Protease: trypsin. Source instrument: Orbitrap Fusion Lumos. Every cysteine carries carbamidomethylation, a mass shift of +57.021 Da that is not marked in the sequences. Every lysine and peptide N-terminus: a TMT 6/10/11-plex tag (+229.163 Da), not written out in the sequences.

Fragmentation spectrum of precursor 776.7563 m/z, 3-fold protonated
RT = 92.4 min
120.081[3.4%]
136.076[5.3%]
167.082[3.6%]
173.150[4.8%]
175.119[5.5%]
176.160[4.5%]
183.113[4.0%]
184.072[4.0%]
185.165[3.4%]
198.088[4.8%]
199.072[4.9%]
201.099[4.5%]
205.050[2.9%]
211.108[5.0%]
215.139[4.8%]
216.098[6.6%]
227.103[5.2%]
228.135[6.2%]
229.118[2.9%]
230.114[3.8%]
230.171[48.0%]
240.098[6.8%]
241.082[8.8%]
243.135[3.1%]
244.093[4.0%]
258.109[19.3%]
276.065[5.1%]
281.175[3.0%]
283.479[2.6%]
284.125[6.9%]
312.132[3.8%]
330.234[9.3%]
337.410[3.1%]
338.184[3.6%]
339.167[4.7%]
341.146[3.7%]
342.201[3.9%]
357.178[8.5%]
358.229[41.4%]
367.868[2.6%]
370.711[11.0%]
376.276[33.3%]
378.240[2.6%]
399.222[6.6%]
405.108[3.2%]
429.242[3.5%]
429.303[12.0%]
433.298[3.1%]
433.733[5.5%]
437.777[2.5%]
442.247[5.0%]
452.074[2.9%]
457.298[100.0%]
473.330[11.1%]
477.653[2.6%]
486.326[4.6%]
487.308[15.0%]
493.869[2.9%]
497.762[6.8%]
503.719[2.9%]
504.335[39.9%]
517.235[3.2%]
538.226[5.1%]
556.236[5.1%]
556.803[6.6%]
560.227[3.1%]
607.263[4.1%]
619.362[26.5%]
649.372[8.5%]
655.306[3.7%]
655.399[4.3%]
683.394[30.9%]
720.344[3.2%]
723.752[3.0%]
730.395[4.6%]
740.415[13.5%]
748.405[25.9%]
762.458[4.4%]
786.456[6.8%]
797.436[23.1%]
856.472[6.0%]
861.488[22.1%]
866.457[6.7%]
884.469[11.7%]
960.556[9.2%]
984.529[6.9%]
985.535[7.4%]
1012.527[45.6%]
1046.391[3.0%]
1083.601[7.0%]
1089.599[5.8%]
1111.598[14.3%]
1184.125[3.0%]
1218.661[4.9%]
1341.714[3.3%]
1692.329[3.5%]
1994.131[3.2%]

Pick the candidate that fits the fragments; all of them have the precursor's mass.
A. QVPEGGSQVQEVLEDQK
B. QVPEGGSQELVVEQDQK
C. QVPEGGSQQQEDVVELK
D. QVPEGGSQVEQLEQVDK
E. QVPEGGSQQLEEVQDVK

Answer: A

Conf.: confident
Annotation:
* 198.088 = int. SQ-H2O
* 211.108 = int. EV-H2O
* 215.139 = int. LE-CO
* 216.098 = int. SQ
* 227.103 = int. PE
* 228.135 = int. QV
* 229.118 = int. EV
* 230.114 = int. QE-CO
* 230.171 = cleaved tag
* 240.098 = int. QE-H2O
* 243.135 = int. LE
* 244.093 = int. DQ
* 258.109 = int. QE
* 284.125 = int. PEG
* 330.234 = a1
* 339.167 = int. VQE-H2O
* 341.146 = int. PEGG
* 342.201 = int. EVL
* 357.178 = int. VQE
* 358.229 = b1
* 376.276 = y1
* 429.303 = a2
* 457.298 = b2
* 486.326 = y2-H2O
* 487.308 = y2-NH3
* 504.335 = y2
* 556.236 = int. PEGGSQ
* 619.362 = y3
* 655.399 = a4
* 683.394 = b4
* 730.395 = y4-H2O
* 740.415 = b5
* 748.405 = y4
* 797.436 = b6
* 856.472 = a7
* 861.488 = y5
* 866.457 = b7-H2O
* 884.469 = b7
* 960.556 = y6
* 984.529 = a8
* 985.535 = a8 isotope
* 1012.527 = b8
* 1083.601 = a9
* 1089.599 = y7
* 1111.598 = b9